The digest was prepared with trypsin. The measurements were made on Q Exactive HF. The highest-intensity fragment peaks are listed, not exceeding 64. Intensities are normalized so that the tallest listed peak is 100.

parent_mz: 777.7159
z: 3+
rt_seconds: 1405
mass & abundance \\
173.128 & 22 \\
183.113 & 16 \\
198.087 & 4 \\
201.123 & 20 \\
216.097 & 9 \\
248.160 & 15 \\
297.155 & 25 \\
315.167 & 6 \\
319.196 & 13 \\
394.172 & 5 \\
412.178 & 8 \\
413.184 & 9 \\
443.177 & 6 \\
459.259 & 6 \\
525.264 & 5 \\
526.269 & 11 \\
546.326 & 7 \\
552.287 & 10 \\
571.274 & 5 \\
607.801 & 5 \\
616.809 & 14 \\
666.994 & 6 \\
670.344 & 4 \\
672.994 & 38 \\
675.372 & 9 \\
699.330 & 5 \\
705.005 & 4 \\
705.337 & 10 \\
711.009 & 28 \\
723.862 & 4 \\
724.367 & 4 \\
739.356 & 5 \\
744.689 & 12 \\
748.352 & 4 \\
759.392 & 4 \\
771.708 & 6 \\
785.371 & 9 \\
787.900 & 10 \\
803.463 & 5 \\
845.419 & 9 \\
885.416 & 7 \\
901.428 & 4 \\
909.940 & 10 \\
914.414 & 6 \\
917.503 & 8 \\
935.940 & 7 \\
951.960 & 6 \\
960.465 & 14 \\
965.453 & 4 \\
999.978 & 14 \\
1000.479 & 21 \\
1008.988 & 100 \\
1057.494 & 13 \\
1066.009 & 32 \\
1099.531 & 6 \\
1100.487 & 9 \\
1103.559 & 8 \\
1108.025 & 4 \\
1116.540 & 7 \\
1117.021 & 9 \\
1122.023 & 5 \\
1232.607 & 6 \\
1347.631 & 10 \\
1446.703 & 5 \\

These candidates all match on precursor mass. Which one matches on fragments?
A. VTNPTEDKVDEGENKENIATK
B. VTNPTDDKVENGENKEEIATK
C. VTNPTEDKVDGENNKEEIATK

A fits best. The counts of b and y ions that match are 25 for A, 12 for B and 18 for C.

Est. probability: 0.99
Peaks accounted for:
mz,ion
248.160,y2
319.196,y3
546.326,y5
675.372,y6
803.463,y7
917.503,y8
459.259,y8++
1103.559,y10
552.287,y10++
1232.607,y11
616.809,y11++
1347.631,y12
1446.703,y13
723.862,y13++
787.900,y14++
845.419,y15++
909.940,y16++
960.465,y17++
1008.988,y18++
672.994,y18+++
1066.009,y19++
711.009,y19+++
1116.540,y20++
744.689,y20+++
201.123,b2
315.167,b3
885.416,b8
1099.531,b10
607.801,y11-H2O++
901.428,y16-NH3++
951.960,y17-NH3++
999.978,y18-H2O++
1000.479,y18-NH3++
1057.494,y19-NH3++
1108.025,y20-NH3++
183.113,b2-H2O
297.155,b3-H2O
173.128,a2
771.708,prec-H2O+++
198.087,internal-TN-H2O
216.097,internal-TN
443.177,internal-PTED
571.274,internal-PTEDK
670.344,internal-PTEDKV
724.367,y13++ isotope